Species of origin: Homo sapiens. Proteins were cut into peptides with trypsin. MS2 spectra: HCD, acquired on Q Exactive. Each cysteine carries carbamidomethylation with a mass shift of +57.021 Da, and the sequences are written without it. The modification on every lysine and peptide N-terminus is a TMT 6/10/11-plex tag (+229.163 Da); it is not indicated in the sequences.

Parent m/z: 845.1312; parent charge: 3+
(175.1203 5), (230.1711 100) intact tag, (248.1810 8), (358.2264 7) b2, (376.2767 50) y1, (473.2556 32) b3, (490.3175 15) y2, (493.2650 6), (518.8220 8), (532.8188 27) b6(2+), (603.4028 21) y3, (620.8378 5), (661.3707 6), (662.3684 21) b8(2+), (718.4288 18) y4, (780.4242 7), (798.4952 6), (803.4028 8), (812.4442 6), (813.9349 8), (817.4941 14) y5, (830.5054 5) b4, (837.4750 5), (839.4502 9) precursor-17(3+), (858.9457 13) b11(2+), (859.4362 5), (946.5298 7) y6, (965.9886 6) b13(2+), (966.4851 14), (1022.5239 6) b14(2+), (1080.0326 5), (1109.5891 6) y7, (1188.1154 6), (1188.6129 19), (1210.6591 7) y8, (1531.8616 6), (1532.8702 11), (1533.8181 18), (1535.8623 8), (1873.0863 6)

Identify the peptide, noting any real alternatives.
AGDKPHMQTYEVDLNK - 99%

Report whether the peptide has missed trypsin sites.
Count: 0.

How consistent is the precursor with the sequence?
The m/z should be 845.1278 in theory, so the error is +4.1 ppm.